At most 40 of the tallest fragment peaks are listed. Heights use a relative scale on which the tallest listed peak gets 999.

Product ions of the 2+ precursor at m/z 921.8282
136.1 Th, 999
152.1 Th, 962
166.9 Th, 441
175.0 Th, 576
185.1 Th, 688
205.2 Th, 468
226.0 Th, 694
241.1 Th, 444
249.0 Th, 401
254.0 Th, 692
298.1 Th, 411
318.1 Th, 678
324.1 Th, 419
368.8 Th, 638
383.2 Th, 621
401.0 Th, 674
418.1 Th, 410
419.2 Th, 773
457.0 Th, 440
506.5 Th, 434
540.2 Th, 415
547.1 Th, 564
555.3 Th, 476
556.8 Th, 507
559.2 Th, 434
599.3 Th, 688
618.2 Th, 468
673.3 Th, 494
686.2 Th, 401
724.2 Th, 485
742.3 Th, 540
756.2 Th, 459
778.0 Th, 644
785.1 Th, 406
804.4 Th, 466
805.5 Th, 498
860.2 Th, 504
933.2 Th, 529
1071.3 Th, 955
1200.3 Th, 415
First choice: M(ox)GLEES(ph)S(ph)EGEAEGSVR [very high]
Calculated mass: 1841.6428 Da
Matched intensity: 19%
Cleavages seen: 8 of 15
Neutral mass: 1841.642 Da
Stretches of unproven order: M1-G2, E4-S7, G9-E10, G13-V15
Peaks accounted for: b3 = 318.1, y1 = 175.0, y5 = 547.1, y9 = 933.2, b2 = 205.2, y6 = 618.2, y8 = 804.4, y4 = 418.1

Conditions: Species: Mus musculus. Sample details: material: endothelial cells; extract: phosphopeptide enrichment, TiO2. Measurements were performed with Orbitrap Fusion Lumos as the instrument. The fragment scans are low resolution (about ±0.5 m/z).